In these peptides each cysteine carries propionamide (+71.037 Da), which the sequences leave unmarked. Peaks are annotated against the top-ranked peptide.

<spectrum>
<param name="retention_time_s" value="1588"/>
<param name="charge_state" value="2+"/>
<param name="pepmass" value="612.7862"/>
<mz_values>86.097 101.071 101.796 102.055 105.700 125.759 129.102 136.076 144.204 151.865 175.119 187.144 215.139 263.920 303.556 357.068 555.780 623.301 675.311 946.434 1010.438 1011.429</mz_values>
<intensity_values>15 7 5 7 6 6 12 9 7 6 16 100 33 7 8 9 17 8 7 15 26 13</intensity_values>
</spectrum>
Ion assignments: y5 623.301, y8 1010.438, b2 215.139, y1-H2O 129.102, y8-CH4SO 946.434, a2 187.144, Imm-L/I 86.097, Imm-E 102.055
Peptide: TLEEEM(+15.99)SLEK
How sure: 60%
Alternative assignments: other, probability 40%
Observed mass: 1223.558 Da

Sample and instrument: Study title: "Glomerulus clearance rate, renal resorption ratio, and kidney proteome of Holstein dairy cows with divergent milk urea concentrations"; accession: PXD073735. The biological source of the sample is Bos taurus. The sample: strain: German Holstein; material: kidney cortex and medulla; medium: total mixed ration, 15% crude protein. Proteins were proteolysed with trypsin. Spectra from Q Exactive HF.